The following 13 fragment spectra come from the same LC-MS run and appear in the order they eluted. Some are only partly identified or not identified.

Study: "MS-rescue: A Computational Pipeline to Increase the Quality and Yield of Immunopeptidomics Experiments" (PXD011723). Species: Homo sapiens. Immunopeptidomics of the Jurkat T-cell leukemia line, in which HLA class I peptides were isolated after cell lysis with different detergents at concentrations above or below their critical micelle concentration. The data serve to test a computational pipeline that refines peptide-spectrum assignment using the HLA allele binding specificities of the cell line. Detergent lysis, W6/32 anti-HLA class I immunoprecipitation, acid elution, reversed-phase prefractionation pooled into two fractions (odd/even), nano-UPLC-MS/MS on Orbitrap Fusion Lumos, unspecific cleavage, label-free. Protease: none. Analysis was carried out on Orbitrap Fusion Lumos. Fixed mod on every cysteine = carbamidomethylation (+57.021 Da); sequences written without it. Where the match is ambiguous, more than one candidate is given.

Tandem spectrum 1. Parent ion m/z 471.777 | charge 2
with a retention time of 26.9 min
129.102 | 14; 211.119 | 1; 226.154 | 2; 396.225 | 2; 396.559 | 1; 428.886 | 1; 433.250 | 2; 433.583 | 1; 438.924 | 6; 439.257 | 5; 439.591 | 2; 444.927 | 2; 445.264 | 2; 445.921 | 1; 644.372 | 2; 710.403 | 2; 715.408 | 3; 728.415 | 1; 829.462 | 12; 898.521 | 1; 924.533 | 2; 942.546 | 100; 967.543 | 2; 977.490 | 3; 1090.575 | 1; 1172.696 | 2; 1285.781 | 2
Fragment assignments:
  644.372 y6
  715.408 y7 +A
  710.403 b7
  211.119 b2-NH3
  942.546 precursor
What it could be:
  ARAPGTRTL [90%]
Calculated mass: 941.5407 Da; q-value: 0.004; Measured neutral mass: 941.539 Da

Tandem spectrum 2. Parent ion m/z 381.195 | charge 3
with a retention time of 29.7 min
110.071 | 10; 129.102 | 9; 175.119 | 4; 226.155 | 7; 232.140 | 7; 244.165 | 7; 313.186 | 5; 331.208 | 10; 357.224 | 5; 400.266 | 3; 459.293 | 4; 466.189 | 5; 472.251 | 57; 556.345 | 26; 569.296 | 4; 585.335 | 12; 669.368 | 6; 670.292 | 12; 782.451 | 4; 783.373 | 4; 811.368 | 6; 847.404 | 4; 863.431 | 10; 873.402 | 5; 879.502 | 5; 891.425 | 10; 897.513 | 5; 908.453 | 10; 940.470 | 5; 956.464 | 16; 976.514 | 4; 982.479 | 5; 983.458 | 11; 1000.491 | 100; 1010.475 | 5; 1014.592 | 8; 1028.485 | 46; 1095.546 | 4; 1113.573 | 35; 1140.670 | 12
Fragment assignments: none
What it could be: unknown
Measured neutral mass: 1140.563 Da
Seems to contain ions of: RTVDLPKSPK (3+, m/z 380.90): y2 244.165, b3 357.224, y4 459.293, b4 472.251, y5 556.345, b5 585.335, b8 897.513

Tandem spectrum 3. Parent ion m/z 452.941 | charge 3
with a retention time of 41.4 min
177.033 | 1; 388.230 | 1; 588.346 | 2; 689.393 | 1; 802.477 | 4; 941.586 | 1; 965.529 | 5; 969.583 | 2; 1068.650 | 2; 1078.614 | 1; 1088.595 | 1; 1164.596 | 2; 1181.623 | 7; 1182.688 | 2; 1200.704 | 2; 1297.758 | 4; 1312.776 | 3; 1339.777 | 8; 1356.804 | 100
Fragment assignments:
  388.230 y3 +VNR
  588.346 y5 +SI
  689.393 y6 +T
  802.477 y7 +L
  1200.704 y10 +LRE
  969.583 b8
  1068.650 b9 +V
  1182.688 b10 +N
  941.586 a8
  1356.804 precursor
What it could be:
  RLRELTSIVNR [90%]
Calculated mass: 1355.7997 Da; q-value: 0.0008; Measured neutral mass: 1355.801 Da

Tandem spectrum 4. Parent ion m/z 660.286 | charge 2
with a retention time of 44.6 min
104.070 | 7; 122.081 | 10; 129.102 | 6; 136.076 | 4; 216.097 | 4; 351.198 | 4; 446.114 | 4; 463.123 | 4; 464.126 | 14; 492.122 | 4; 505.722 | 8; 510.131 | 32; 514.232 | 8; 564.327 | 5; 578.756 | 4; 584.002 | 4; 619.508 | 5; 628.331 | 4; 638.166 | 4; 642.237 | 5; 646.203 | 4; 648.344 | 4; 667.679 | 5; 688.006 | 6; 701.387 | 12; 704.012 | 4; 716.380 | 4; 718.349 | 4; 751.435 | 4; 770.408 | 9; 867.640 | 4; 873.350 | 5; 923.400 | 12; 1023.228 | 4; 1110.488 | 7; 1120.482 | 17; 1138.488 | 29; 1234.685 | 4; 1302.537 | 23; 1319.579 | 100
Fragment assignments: none
What it could be: none found
Measured neutral mass: 1318.557 Da

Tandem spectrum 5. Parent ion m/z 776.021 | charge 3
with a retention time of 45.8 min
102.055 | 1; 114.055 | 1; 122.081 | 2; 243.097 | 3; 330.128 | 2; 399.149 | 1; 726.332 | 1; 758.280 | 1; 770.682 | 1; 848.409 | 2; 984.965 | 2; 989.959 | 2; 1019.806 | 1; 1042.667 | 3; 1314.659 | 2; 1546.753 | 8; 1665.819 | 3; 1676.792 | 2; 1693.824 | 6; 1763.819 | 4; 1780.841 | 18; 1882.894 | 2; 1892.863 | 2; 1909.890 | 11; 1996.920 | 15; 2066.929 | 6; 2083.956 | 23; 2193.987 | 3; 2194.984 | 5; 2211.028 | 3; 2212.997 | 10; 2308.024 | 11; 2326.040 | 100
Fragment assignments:
  1314.659 y12
  1546.753 y14 +TM
  1693.824 y15 +F
  1780.841 y16 +S
  1909.890 y17 +E
  1996.920 y18 +S
  2083.956 y19 +S
  2212.997 y20 +E
  114.055 b1 +[+42.0106]-A
  243.097 b2 +E
  330.128 b3 +S
  1676.792 y15-NH3
  1763.819 y16-NH3
  1892.863 y17-NH3
  989.959 y18-H2O²⁺
  2066.929 y19-NH3
  2194.984 y20-H2O
  399.149 b4-H2O
  2326.040 precursor
  102.055 Imm-E
What it could be:
  [+42.0106]-AESSESFTMASSPAQRRRGND [90%]
Calculated mass: 2325.0404 Da; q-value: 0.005; Measured neutral mass: 2325.041 Da

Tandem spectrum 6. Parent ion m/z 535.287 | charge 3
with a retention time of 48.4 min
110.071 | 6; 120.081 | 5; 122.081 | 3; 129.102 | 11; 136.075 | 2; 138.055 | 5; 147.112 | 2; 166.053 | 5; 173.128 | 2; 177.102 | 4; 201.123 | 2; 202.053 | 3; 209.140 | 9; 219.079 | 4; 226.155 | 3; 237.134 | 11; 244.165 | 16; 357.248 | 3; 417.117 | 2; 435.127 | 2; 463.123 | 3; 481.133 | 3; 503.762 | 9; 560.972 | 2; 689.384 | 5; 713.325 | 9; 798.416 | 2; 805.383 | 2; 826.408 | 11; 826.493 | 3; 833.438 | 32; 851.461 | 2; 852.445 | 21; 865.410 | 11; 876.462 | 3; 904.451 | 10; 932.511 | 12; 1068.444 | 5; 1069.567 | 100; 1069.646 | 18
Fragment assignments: none
What it could be: no confident match
Measured neutral mass: 1602.839 Da

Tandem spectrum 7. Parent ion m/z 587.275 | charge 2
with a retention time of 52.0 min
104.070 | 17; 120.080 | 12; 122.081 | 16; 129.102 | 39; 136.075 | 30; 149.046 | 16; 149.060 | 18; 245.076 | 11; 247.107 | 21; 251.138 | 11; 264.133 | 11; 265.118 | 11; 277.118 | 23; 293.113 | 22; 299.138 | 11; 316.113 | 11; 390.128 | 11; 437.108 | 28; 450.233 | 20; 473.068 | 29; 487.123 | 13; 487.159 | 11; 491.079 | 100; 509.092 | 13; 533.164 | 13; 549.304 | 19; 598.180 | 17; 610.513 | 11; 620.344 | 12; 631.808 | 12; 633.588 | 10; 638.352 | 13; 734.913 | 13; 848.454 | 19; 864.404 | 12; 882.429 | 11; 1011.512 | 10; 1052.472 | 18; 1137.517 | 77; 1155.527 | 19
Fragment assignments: none
What it could be: none found
Measured neutral mass: 1172.535 Da

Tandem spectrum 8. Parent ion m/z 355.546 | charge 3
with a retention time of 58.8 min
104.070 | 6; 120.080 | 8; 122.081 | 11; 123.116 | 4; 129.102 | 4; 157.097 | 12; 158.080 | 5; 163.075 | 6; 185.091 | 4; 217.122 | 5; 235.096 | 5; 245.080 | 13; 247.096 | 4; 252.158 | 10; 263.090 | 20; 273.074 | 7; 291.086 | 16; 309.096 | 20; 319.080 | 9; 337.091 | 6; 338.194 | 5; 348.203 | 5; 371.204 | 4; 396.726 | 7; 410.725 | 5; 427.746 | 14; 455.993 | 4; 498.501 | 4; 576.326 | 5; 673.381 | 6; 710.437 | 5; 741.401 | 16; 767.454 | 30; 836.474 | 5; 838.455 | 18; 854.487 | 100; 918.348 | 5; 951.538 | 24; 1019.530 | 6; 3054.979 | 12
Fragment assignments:
  710.437 y5
  767.454 y6 +G
  854.487 y7 +S
  427.746 y7²⁺
  951.538 y8 +P
  836.474 y7-H2O
  157.097 int(PS-CO)
  185.091 int(PS)
  673.381 int(PSGFRK)
  120.080 Imm-F
What it could be:
  LPSGFRKFL [98%]
Calculated mass: 1063.6179 Da; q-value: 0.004; Measured neutral mass: 1063.616 Da

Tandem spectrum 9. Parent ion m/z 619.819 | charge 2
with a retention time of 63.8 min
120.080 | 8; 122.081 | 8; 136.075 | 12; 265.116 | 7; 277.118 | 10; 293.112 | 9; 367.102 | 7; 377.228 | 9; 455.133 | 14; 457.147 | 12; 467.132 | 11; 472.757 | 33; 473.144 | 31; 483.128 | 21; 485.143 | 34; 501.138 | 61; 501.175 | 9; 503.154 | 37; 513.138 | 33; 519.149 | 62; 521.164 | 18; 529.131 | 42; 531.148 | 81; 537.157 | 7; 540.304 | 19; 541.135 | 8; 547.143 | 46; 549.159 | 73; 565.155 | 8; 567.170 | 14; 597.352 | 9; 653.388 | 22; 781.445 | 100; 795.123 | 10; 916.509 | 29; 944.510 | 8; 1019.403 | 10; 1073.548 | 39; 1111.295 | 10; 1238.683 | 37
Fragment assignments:
  540.304 b4
  653.388 b5 +L
  781.445 b6 +Q
  944.510 b7 +Y
  472.757 b7²⁺
  1073.548 b8 +E
  277.118 y2-H2O
  916.509 a7
  120.080 Imm-F
  136.075 Imm-Y
What it could be:
  FRVHLQYEF [85%]
Calculated mass: 1237.6244 Da; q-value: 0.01; Measured neutral mass: 1237.623 Da

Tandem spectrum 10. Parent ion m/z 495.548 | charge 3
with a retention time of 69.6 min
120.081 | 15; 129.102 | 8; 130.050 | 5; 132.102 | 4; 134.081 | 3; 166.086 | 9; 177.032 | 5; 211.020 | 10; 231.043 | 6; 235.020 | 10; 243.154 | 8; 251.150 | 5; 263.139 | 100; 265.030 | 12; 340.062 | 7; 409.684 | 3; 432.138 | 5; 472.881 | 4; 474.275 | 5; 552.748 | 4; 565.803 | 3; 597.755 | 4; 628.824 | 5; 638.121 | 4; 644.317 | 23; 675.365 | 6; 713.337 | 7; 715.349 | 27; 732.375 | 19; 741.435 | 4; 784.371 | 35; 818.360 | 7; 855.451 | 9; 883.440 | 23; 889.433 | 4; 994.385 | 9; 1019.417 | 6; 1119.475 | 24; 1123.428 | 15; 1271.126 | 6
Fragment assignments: none
What it could be: not identified
Measured neutral mass: 1483.622 Da

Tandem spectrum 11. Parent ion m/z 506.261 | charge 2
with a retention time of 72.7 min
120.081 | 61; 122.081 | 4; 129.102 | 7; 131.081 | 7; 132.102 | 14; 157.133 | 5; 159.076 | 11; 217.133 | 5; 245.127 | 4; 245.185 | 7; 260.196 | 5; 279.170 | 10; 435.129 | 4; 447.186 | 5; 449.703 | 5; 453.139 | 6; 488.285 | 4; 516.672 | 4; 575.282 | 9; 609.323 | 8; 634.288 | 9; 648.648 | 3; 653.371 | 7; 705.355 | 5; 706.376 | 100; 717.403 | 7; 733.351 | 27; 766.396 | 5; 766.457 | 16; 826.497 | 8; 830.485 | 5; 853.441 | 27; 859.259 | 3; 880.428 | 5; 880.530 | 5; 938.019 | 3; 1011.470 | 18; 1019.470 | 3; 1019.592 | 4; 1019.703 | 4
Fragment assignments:
  132.102 y1 +L
  260.196 y2 +K
  609.323 y5 +FSD
  706.376 y6 +P
  853.441 y7 +F
  159.076 b2 +SA
  131.081 a2
  217.133 int(FP-CO)
  245.127 int(FP)
  447.186 int(PFSD)
  575.282 int(PFSDK)
  120.081 Imm-F
What it could be:
  SAFPFSDKL [90%]
Calculated mass: 1010.5073 Da; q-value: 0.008; Measured neutral mass: 1010.507 Da

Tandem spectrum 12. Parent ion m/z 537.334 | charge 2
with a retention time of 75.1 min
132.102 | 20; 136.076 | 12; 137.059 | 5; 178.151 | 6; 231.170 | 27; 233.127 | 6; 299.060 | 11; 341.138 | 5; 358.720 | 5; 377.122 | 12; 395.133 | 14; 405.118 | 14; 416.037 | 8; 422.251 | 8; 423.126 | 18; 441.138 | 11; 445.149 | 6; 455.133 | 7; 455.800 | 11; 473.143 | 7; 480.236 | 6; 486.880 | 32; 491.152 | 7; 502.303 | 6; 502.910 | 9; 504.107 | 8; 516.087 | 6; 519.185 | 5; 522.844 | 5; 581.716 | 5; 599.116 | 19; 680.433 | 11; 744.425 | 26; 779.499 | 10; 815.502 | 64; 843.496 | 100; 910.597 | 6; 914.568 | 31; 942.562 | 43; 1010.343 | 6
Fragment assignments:
  132.102 y1 +I
  231.170 y2 +V
  910.597 y8
  455.800 y8²⁺
  502.303 b4
  744.425 b6 +EI
  843.496 b7 +V
  422.251 b7²⁺
  942.562 b8 +V
  233.127 a2
  815.502 a7
  914.568 a8
  680.433 int(PLKEIV)
  136.076 Imm-Y
What it could be:
  YPLKEIVVI [85%]
Calculated mass: 1072.6532 Da; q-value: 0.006; Measured neutral mass: 1072.653 Da

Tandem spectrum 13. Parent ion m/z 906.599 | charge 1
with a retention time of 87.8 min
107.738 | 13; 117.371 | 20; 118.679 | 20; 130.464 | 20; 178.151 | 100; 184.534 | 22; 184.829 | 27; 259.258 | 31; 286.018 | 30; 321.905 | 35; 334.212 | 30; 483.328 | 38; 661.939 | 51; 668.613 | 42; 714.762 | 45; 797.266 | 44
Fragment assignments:
  483.328 b5
What it could be:
  KVAAIHRL-[-0.9840] [35%]
Measured neutral mass: 905.592 Da